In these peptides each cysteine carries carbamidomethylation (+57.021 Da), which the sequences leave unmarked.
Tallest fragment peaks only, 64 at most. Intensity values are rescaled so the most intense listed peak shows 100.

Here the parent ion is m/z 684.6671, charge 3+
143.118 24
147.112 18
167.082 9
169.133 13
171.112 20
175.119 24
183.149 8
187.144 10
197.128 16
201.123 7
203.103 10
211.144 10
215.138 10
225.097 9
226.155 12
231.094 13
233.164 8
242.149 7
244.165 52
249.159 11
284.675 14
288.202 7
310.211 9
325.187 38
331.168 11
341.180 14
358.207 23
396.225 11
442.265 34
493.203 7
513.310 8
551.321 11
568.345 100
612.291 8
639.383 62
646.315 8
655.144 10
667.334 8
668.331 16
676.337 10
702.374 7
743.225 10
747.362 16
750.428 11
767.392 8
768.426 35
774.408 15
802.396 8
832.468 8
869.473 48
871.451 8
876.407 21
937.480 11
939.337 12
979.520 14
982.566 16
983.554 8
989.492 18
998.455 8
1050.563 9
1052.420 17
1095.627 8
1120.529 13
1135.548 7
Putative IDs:
* VAVQAVVEEENSEYSSGVR - strong, 90%
Modifications: none
Formula: C86H138N24O34
Cleavages seen: 5 of 18
Observed mass: 2050.979 Da
Stretches of unproven order: V1-A2, V3-V6, V7-E10, N11-E13, Y14-V18
Peak annotations: 143.118: a2, 171.112: b2, 175.119: y1, 551.321: b6-NH3, 568.345: b6, 668.331: y6, 998.455: y9

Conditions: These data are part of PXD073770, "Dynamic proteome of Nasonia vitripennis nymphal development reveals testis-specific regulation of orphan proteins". Organism(s): Nasonia vitripennis. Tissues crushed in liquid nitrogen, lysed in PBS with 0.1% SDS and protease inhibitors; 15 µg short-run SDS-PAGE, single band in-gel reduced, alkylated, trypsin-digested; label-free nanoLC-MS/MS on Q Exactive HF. For digestion, trypsin was used. Source instrument: Q Exactive HF.